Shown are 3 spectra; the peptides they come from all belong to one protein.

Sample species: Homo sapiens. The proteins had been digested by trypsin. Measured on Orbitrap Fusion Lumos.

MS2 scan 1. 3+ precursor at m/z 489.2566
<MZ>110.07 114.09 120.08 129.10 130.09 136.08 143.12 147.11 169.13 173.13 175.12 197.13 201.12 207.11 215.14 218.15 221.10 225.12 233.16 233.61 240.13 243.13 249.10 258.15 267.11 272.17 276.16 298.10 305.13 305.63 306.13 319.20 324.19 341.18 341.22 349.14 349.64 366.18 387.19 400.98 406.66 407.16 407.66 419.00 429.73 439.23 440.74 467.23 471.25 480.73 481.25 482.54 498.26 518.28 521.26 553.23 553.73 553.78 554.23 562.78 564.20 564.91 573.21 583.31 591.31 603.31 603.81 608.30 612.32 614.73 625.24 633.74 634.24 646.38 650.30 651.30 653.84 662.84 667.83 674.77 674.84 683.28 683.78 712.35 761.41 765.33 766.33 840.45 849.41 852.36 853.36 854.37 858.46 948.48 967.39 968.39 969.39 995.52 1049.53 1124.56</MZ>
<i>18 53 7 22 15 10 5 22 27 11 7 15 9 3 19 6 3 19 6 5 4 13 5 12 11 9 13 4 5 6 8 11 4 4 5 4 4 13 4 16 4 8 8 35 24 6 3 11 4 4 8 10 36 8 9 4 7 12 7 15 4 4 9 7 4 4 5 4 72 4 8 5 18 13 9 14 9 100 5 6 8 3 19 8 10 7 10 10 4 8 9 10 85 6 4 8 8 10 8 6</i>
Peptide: [Acetyl]-VTVEHPDKLEEK, probability 85%
Assigned peaks: 110.07 = H immonium, 114.09 = a1, 129.10 = y1-H2O, 130.09 = y1-NH3, 147.11 = y1, 173.13 = internal-TV-CO, 201.12 = internal-TV, 215.14 = a2, 225.12 = b2-H2O, 243.13 = b2, 249.10 = internal-EH-H2O, 258.15 = y2-H2O, 267.11 = internal-EH, 276.16 = y2, 324.19 = b3-H2O, 341.18 = internal-PDK, 366.18 = internal-VEH, 387.19 = y3-H2O, 429.73 = y7++, 467.23 = internal-TVEH, 471.25 = b4, 498.26 = y8++, 518.28 = y4, 553.78 = y9-H2O++, 562.78 = y9++, 583.31 = internal-PDKLE, 603.31 = y10-H2O++, 603.81 = y10-H2O++ 13C, 608.30 = b5, 612.32 = y10++, 646.38 = y5, 653.84 = y11-H2O++, 662.84 = y11++, 712.35 = internal-PDKLEE, 761.41 = y6, 840.45 = y7-H2O, 858.46 = y7, 948.48 = b8, 995.52 = y8, 1124.56 = y9

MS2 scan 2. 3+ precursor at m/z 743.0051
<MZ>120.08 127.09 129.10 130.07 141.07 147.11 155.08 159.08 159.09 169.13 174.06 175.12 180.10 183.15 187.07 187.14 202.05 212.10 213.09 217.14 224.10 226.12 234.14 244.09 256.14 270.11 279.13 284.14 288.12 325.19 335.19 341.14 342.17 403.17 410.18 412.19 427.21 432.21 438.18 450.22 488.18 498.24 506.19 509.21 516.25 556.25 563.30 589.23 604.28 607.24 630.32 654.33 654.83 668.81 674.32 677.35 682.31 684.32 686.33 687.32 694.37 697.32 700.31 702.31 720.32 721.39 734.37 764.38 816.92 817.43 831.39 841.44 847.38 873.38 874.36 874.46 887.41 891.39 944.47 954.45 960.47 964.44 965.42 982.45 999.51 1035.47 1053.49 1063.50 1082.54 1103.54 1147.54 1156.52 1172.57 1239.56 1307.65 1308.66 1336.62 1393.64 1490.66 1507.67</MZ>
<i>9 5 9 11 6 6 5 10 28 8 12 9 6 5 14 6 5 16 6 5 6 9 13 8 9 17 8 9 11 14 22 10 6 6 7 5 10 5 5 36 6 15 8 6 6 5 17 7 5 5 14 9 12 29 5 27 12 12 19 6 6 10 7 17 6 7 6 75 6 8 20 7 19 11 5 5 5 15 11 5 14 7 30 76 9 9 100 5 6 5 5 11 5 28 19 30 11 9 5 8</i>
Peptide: GETAM[Oxidation]TINGPWAW[Dioxidation]SNIDTSK, probability 90%
Assigned peaks: 127.09 = internal-GP-CO, 129.10 = y1-H2O, 147.11 = y1, 155.08 = internal-GP, 159.08 = a2, 187.07 = b2, 234.14 = y2, 256.14 = internal-PW-CO, 270.11 = b3-H2O, 284.14 = internal-PW, 288.12 = b3, 335.19 = y3, 341.14 = b4-H2O, 432.21 = y4-H2O, 450.22 = y4, 488.18 = b5-H2O, 506.19 = b5, 563.30 = y5, 589.23 = b6-H2O, 607.24 = b6, 668.81 = y11++, 677.35 = y6, 697.32 = y12++, 702.31 = b7-H2O, 720.32 = b7, 764.38 = y7, 873.38 = b9-H2O, 874.36 = b9-NH3, 891.39 = b9, 964.44 = y8-H2O, 965.42 = y8-NH3, 982.45 = y8, 1035.47 = y9-H2O, 1053.49 = y9, 1239.56 = y10, 1336.62 = y11, 1393.64 = y12, 1490.66 = y13-NH3, 1507.67 = y13

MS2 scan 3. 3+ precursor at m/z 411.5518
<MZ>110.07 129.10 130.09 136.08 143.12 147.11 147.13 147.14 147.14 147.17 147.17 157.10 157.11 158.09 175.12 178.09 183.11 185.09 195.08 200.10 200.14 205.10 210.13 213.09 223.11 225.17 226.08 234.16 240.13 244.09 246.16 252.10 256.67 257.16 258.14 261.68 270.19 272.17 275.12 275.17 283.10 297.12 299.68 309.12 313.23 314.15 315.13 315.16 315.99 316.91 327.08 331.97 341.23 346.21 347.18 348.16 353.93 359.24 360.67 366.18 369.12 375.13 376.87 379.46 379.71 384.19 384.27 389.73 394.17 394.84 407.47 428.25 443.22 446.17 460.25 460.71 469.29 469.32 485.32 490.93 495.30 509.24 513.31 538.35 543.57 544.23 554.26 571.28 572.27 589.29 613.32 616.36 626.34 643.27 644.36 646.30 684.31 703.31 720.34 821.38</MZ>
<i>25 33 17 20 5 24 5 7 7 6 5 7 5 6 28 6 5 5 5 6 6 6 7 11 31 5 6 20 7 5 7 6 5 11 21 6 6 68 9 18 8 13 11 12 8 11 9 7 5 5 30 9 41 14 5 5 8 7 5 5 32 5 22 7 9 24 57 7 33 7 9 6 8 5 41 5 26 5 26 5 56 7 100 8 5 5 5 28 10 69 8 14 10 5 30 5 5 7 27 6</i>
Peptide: RIAATMENAQK, probability 99%
Assigned peaks: 129.10 = y1-H2O, 130.09 = y1-NH3, 147.11 = y1, 257.16 = b5++, 258.14 = y2-NH3, 270.19 = b2, 275.17 = y2, 297.12 = internal-ENA-H2O, 313.23 = a3, 314.15 = internal-NAQ, 315.13 = internal-ENA, 341.23 = b3, 346.21 = y3, 360.67 = y6++, 375.13 = internal-MEN, 443.22 = y4-NH3, 446.17 = internal-MENA, 460.25 = y4, 485.32 = a5, 495.30 = b5-H2O, 513.31 = b5, 571.28 = y5-H2O, 572.27 = y5-NH3, 589.29 = y5, 616.36 = a6, 626.34 = b6-H2O, 644.36 = b6, 703.31 = y6-NH3, 720.34 = y6, 821.38 = y7

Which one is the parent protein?
Maltose/maltodextrin-binding periplasmic protein (malE, P0AEX9, Escherichia coli).

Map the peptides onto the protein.
VTVEHPDKLEEK (61-72), GETAMTINGPWAWSNIDTSK (246-265), RIAATMENAQK (342-352).

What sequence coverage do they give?
11% (43 of 396 residues).